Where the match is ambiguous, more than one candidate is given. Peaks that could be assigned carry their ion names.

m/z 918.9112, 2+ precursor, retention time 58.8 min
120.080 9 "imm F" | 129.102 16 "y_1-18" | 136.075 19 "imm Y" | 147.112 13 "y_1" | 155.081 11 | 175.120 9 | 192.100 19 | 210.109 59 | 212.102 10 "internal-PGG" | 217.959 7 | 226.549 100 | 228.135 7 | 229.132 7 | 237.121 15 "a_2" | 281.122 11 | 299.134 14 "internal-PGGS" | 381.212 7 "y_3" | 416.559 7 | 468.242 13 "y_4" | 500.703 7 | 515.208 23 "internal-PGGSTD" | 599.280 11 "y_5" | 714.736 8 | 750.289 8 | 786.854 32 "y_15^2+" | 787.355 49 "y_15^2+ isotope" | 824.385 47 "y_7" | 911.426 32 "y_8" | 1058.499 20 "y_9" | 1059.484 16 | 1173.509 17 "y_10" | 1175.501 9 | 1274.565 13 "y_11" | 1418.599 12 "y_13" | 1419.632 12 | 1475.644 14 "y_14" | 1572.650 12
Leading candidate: YTPGGSTDFSPQMSSFK (prob. 99%)
Mods: none | Formula: C81H117N19O28S | Monoisotopic mass: 1835.8036 Da | Precursor mass error: +2.3 ppm | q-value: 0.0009 | Measured neutral mass: 1835.808 Da

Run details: Recorded for this sample: material: tomb wall material. The proteins had been digested by trypsin. The peptide ions were fragmented by HCD; the mass spectrometer was Orbitrap Exploris 480.